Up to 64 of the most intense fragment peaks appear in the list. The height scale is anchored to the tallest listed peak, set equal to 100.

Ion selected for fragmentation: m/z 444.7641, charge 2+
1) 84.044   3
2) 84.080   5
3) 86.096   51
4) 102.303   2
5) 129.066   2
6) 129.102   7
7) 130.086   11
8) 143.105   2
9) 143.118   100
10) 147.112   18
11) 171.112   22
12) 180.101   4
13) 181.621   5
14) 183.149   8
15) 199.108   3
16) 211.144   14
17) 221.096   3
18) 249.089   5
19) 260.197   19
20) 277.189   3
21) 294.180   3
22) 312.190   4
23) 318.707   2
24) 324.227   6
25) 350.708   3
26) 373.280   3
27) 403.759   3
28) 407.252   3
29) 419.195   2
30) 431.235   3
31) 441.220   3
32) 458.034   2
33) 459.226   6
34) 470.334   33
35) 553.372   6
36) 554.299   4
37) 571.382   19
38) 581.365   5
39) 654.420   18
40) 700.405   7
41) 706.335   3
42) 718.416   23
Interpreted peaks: [(84.080, "immonium K-NH3"), (86.096, "immonium L/I"), (129.102, "y1-H2O"), (130.086, "y1-NH3"), (143.118, "a2"), (147.112, "y1"), (171.112, "b2"), (183.149, "int(PI-CO)"), (199.108, "int(TP)"), (211.144, "int(PI)"), (221.096, "int(M(ox)T-CO)"), (249.089, "int(M(ox)T)"), (260.197, "y2"), (277.189, "y5-H2O²⁺"), (294.180, "int(TPI-H2O)"), (312.190, "int(TPI)"), (324.227, "int(PII)"), (350.708, "y6-H2O²⁺"), (373.280, "y3"), (407.252, "y7-H2O²⁺"), (419.195, "b4"), (459.226, "int(LM(ox)TP)"), (470.334, "y4"), (553.372, "y5-H2O"), (571.382, "y5"), (654.420, "y6-CH4SO"), (700.405, "y6-H2O"), (718.416, "y6")]
Peptide call: GLM(ox)TPIIK
Confidence: 99%
Elemental formula: C40H73N9O11S; Monoisotopic mass: 887.5150 Da; Explained intensity: 90%; Bonds covered: 6 of 7; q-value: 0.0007; Neutral mass: 887.514 Da; Order taken from the database: G1-L2

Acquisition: The sample was obtained from Arabidopsis thaliana. Peptides were generated by digestion with trypsin. The measurements used Orbitrap Fusion as the mass spectrometer and HCD for fragmentation.